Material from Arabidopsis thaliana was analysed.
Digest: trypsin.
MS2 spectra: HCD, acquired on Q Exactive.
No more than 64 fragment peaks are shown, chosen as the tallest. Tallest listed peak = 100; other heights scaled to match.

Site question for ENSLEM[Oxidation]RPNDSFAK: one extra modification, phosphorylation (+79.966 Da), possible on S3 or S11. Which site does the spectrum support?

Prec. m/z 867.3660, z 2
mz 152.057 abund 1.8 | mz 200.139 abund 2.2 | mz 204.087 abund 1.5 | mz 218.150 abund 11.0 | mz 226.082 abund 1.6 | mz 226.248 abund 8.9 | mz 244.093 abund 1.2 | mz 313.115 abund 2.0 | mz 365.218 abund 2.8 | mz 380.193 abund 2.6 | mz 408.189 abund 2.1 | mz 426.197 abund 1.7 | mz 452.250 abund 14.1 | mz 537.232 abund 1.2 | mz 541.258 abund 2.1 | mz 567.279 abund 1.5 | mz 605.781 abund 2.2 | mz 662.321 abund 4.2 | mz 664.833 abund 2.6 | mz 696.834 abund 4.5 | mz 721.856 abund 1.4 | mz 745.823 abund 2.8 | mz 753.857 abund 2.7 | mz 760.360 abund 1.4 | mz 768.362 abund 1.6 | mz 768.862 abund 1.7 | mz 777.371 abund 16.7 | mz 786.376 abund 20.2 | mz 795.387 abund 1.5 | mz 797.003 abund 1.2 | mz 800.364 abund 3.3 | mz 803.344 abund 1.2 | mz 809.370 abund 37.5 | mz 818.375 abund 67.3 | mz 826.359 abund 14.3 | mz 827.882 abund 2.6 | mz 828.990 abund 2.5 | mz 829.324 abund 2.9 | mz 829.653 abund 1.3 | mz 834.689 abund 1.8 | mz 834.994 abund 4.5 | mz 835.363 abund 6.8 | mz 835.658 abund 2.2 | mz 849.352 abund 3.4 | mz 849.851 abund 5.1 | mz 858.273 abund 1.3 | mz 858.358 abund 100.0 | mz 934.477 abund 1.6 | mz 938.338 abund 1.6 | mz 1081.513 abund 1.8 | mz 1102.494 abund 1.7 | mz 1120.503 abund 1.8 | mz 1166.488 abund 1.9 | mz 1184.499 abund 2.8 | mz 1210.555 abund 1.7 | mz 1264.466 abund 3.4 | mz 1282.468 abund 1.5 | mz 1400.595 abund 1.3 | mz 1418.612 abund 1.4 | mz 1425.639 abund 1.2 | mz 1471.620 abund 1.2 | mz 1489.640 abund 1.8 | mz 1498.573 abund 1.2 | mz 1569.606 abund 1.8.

Assigned site S3: ENS[Phospho]LEM[Oxidation]RPNDSFAK. The evidence from y4+ at 452.250, y10++ at 605.781 and y11++ at 662.321 fits S3 and not S11.

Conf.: confident
Peaks accounted for: 218.150 -> y2+ | 365.218 -> y3+ | 452.250 -> y4+ | 567.279 -> y5+ | 934.477 -> y8+ | 1081.513 -> y9+ | 541.258 -> y9++ | 1210.555 -> y10+ | 605.781 -> y10++ | 662.321 -> y11++ | 745.823 -> y12++ | 244.093 -> b2+ | 1282.468 -> b10+ | 200.139 -> y2-H2O+ | 760.360 -> y7-H2O+ | 696.834 -> y12-H3PO4++ | 753.857 -> y13-H3PO4++ | 226.082 -> b2-H2O+ | 313.115 -> b3-H3PO4+ | 426.197 -> b4-H3PO4+ | 938.338 -> b7-H2O+ | 1184.499 -> b10-H3PO4+ | 1264.466 -> b10-H2O+ | 1418.612 -> b12-H3PO4+ | 1498.573 -> b12-H2O+ | 1489.640 -> b13-H3PO4+ | 1569.606 -> b13-H2O+ | 818.375 -> precursor-H3PO4++ | 835.363 -> precursor-CH4SO++ | 858.358 -> precursor-H2O++